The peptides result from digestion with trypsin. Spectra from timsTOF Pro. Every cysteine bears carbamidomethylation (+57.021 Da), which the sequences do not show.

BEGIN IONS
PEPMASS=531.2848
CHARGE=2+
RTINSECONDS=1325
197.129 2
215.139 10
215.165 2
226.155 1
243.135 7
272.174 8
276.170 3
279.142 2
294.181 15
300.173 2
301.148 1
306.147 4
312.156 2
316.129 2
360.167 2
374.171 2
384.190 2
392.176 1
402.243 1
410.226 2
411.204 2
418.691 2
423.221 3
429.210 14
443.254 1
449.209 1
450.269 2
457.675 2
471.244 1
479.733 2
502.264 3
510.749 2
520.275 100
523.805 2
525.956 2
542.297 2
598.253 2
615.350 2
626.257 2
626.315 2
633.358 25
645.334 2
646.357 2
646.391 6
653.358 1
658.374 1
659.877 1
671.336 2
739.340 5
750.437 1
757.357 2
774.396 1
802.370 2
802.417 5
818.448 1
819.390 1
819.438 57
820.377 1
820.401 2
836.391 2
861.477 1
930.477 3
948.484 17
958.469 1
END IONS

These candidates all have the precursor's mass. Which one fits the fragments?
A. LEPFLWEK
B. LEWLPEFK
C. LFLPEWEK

LEWLPEFK, labeled B. How many b and y ions match? 4 for A, 10 for B and 1 for C.

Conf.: near certain
Assigned peaks: 294.18 [y2] | 423.22 [y3] | 520.28 [y4] | 633.36 [y5] | 819.44 [y6] | 410.23 [y6²⁺] | 948.48 [y7] | 243.14 [b2] | 429.21 [b3] | 542.30 [b4] | 276.17 [y2-H2O] | 502.26 [y4-H2O] | 615.35 [y5-H2O] | 802.42 [y6-NH3] | 930.48 [y7-H2O] | 411.20 [b3-H2O] | 215.14 [a2] | 272.17 [WL-CO internal] | 300.17 [WL internal] | 316.13 [EW internal] | 374.17 [PEF internal]